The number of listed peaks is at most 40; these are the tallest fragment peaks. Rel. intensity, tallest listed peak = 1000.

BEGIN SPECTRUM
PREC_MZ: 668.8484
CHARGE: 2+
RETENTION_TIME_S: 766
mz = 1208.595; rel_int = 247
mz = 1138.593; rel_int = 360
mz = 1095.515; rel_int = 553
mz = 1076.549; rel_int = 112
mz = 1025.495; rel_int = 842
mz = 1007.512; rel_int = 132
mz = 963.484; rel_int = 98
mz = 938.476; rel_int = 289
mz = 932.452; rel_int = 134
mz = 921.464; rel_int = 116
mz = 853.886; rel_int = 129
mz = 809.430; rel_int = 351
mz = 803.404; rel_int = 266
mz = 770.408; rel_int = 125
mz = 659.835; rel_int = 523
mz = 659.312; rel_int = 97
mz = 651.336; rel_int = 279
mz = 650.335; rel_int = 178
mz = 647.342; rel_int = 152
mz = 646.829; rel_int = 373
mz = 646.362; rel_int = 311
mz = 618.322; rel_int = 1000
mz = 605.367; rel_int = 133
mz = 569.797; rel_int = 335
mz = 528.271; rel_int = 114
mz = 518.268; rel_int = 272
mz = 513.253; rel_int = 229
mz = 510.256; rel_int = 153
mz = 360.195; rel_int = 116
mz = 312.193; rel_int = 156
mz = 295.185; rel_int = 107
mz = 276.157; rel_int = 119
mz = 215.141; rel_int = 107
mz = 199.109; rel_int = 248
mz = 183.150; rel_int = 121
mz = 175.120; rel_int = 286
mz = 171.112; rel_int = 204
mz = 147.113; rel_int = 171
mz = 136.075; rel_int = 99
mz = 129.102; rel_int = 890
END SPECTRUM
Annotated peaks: 175.120 = y1 | 518.268 = y4 | 646.362 = y5 | 809.430 = y6 | 938.476 = y7 | 1025.495 = y8 | 513.253 = y8++ | 1138.593 = y9 | 569.797 = y9++ | 618.322 = y10++ | 199.109 = b2 | 312.193 = b3 | 528.271 = b5 | 510.256 = b5-H2O | 171.112 = a2 | 659.835 = precursor-H2O++ | 136.075 = imm. Y
First choice: TPLSEYKTQNR (prob. 99%)
PTMs: none
Calculated monoisotopic mass: 1335.6783 Da
Precursor error: +3.0 ppm
Cleavages seen: 8 of 10
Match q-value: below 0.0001
From protein: DNA gyrase subunit A (gyrA, F0RHG5)
Protein positions: 515-525

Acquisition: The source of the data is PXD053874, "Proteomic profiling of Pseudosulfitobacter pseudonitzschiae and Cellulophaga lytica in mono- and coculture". Organisms in this study: Cellulophaga lytica and Pseudosulfitobacter pseudonitzschiae. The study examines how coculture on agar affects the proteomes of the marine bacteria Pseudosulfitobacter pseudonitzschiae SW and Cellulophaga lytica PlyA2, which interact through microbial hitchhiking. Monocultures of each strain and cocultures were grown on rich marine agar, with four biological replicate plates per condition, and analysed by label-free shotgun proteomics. Sample conditions: material: cells from agar colonies; medium: RMAR agar (1.2% agar). Digest: trypsin. MS2 spectra: HCD, acquired on Orbitrap Exploris 480.